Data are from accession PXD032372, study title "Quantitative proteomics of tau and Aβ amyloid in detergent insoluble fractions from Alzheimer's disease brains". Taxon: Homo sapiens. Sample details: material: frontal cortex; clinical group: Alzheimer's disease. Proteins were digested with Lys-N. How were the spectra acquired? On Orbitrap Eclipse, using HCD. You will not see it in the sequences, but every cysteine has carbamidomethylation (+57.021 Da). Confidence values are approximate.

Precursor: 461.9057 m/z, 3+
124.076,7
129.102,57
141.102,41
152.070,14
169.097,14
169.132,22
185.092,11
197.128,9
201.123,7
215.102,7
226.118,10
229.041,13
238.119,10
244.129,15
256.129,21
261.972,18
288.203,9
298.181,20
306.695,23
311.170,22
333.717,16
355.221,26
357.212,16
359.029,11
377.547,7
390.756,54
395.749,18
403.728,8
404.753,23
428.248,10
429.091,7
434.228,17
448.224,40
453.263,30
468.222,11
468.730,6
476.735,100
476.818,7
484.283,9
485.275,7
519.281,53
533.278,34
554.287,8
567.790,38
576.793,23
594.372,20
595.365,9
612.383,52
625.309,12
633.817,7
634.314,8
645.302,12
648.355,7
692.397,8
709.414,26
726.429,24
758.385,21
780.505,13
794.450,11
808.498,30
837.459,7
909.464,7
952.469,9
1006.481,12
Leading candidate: KDLAGCIHGLSNV
Certainty: very strong
Other contenders: n/a
Theoretical neutral mass: 1382.6976 Da | Precursor mass error: -1.7 ppm | Intensity explained: 31% | Bond coverage: 11 of 12 | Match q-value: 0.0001 | Source protein: Isocitrate dehydrogenase [NADP], mitochondrial (IDH2, P48735) | Organism: Homo sapiens | Neutral mass: 1382.695 Da | Stretches of unproven order: K1-D2
Marked peaks:
124.076,7 [unknown]
129.102,57 [unknown]
141.102,41 [unknown]
152.070,14 [unknown]
169.097,14 [unknown]
169.132,22 [unknown]
185.092,11 [unknown]
197.128,9 [unknown]
201.123,7 [unknown]
215.102,7 [y2-NH3]
226.118,10 [b2-H2O]
229.041,13 [unknown]
238.119,10 [unknown]
244.129,15 [b2]
256.129,21 [unknown]
261.972,18 [unknown]
288.203,9 [unknown]
298.181,20 [unknown]
306.695,23 [unknown]
311.170,22 [unknown]
333.717,16 [unknown]
355.221,26 [unknown]
357.212,16 [b3]
359.029,11 [unknown]
377.547,7 [unknown]
390.756,54 [unknown]
395.749,18 [unknown]
403.728,8 [unknown]
404.753,23 [unknown]
428.248,10 [b4]
429.091,7 [unknown]
434.228,17 [unknown]
448.224,40 [b8++]
453.263,30 [unknown]
468.222,11 [b9-NH3++]
468.730,6 [unknown]
476.735,100 [b9++]
476.818,7 [unknown]
484.283,9 [unknown]
485.275,7 [b5]
519.281,53 [unknown]
533.278,34 [b10++]
554.287,8 [unknown]
567.790,38 [b11-H2O++]
576.793,23 [b11++]
594.372,20 [unknown]
595.365,9 [unknown]
612.383,52 [unknown]
625.309,12 [b12-NH3++]
633.817,7 [b12++]
634.314,8 [b12++ isotope]
645.302,12 [b6]
648.355,7 [unknown]
692.397,8 [unknown]
709.414,26 [unknown]
726.429,24 [unknown]
758.385,21 [b7]
780.505,13 [unknown]
794.450,11 [unknown]
808.498,30 [unknown]
837.459,7 [unknown]
909.464,7 [unknown]
952.469,9 [b9]
1006.481,12 [unknown]